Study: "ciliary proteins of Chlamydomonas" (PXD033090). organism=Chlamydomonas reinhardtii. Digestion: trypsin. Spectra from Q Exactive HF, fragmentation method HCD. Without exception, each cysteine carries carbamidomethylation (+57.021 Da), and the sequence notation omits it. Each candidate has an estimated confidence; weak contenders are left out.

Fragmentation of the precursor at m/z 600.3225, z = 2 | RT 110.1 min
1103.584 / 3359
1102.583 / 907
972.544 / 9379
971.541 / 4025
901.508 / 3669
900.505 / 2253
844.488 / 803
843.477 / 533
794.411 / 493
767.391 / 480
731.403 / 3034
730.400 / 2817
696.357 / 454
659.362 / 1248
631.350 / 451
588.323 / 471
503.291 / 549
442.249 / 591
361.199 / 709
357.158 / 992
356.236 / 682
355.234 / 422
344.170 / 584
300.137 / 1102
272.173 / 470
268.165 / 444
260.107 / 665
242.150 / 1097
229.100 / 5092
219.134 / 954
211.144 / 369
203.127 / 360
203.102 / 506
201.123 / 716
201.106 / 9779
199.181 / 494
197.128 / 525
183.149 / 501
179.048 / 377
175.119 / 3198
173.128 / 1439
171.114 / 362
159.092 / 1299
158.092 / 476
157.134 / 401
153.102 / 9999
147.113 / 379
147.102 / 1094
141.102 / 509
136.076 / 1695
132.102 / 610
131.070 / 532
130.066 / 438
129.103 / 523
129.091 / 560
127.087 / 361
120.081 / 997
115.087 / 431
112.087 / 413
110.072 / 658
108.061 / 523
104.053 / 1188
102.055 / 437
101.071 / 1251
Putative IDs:
1. PMAGLAANLWR [very strong]
Modifications: none
Chemical formula: C54H86N16O13S
Monoisotopic mass: 1198.6281 Da
Error: +2.0 ppm
Matched intensity: 43%
Precursor neutral mass: 1198.630 Da
Stretches of unproven order: N8-L9
Ion assignments: 201.106 a2; 229.100 b2; 971.541 y9; 175.119 y1; 730.400 y6; 900.505 y8; 159.092 imm(W); 659.362 y5; 104.053 imm(M); 300.137 b3; 242.150 internal AGL; 357.158 b4; 1102.583 y10; 361.199 y2; 260.107 internal MAG; 344.170 y2-NH3; 843.477 y7; 158.092 y1-NH3; 588.323 y4; 112.087 imm(R-NH3); 171.114 internal GL